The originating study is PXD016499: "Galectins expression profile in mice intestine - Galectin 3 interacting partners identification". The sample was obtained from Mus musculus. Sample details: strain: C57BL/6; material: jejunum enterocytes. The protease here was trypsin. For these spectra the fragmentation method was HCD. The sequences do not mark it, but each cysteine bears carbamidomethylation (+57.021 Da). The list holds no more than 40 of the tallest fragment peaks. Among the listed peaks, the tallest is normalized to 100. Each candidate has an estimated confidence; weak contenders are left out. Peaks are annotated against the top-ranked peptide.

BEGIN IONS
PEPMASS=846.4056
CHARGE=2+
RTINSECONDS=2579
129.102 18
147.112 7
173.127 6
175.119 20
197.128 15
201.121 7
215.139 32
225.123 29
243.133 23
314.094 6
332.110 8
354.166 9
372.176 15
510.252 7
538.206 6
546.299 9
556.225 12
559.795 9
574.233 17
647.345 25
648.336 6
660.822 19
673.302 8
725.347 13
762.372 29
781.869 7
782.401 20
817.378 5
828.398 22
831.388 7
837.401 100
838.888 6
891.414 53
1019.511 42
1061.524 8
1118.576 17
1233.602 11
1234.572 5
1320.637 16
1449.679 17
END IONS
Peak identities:
y1 175.12
a2 215.14
b2-H2O 225.12
b2 243.13
internal ESD 332.11
b3-H2O 354.17
b3 372.18
y5 546.30
b5-H2O 556.23
y10++ 559.80
b5 574.23
y6 647.35
y12++ 660.82
b6 673.30
y13++ 725.35
y7 762.37
precursor-H2O++ 837.40
y8 891.41
y9 1019.51
y10 1118.58
y11 1233.60
y12 1320.64
y13 1449.68
Peptide call: (ac)-SLESDVKEDTSGNLR (confidence 80%)
Observed mass: 1690.797 Da